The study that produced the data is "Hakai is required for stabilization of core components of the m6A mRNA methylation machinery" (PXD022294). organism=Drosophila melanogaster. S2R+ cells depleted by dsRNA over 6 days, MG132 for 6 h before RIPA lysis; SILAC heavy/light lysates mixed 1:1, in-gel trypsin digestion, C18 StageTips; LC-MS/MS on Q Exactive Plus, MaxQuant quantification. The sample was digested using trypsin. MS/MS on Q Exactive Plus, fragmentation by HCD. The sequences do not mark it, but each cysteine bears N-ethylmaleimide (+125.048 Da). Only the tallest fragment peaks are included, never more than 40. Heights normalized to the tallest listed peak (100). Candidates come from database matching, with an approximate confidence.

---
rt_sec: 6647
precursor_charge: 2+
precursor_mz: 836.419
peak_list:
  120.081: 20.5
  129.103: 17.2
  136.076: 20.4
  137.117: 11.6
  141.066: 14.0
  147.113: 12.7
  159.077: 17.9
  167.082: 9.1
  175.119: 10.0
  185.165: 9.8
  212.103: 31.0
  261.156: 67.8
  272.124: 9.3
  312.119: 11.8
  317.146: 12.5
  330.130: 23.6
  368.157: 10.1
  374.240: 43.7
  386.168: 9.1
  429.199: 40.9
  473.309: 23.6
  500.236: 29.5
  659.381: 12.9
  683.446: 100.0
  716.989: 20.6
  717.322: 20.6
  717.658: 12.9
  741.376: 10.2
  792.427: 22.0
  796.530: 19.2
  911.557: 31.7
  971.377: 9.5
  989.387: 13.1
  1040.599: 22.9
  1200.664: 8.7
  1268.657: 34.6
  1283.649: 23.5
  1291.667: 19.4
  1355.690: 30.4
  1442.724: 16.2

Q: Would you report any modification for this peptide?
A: No modifications to list.

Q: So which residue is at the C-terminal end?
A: It is lysine (K).

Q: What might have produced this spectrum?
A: {"GTASSCEDIPIVIGGK": "almost certain"}

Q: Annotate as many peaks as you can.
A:
* 129.103 = y1-H2O
* 141.066 = b2-H2O
* 147.113 = y1
* 159.077 = b2
* 212.103 = b3-H2O
* 261.156 = y3
* 317.146 = b4
* 374.240 = y4
* 386.168 = b5-H2O
* 473.309 = y5
* 683.446 = y7
* 796.530 = y8
* 911.557 = y9
* 971.377 = b9-H2O
* 989.387 = b9
* 1040.599 = y10
* 1268.657 = y11
* 1355.690 = y12
* 1442.724 = y13

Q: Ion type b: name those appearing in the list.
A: b2, b4 and b9.

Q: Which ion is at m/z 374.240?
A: The peak at m/z 374.240 comes from y4, that is, the last 4 residues (IGGK), charge 1+.